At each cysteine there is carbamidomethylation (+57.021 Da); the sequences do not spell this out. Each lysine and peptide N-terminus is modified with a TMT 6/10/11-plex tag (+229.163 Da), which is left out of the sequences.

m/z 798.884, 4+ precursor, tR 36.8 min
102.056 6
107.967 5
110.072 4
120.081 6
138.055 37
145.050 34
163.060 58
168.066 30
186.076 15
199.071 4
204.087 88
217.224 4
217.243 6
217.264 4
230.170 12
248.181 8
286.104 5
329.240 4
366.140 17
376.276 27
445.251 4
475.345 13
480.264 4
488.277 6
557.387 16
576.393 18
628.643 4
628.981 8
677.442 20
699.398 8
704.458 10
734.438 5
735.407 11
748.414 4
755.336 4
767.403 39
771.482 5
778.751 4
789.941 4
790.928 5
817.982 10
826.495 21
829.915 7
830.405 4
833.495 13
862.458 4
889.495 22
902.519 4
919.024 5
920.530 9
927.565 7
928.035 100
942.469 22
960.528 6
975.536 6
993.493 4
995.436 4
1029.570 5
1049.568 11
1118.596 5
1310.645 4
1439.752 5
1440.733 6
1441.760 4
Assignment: VFGSQN(+1540.53)LTTVK
How sure: highly likely
Mods: an N-glycan of composition HexNAc2Hex7 on N6; Monoisotopic mass: 3191.4996 Da; Intensity explained: 50%; Protein: Hypoxia up-regulated protein 1 (Hyou1, Q63617); Residues: 510-520; Precursor neutral mass: 3191.507 Da
Annotated peaks: 120.08 -> Imm-F | 138.06 -> HexNAc fragment | 168.07 -> HexNAc-2H2O | 186.08 -> HexNAc-H2O | 204.09 -> HexNAc | 230.17 -> tag ion | 329.24 -> b1 | 366.14 -> HexHexNAc | 376.28 -> y1 | 475.35 -> y2 | 576.39 -> y3 | 677.44 -> y4 | 748.41 -> b5 | 826.50 -> Y0²⁺ | 862.46 -> b6 | 928.04 -> Y1²⁺ | 975.54 -> b7 | 1029.57 -> Y2²⁺

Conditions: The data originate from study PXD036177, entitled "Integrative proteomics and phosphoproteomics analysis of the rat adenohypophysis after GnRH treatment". The sample was prepared from Rattus norvegicus. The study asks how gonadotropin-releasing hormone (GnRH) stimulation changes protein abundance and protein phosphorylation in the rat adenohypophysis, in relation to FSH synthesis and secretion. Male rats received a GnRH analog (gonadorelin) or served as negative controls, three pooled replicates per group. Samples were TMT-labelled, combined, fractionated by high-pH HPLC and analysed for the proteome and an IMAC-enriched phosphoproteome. The sample: material: adenohypophysis; multiplexed conditions: negative control and GnRH (gonadorelin) treated. Proteolysis was carried out with trypsin. The peptide ions were fragmented by HCD; the mass spectrometer was Q Exactive HF.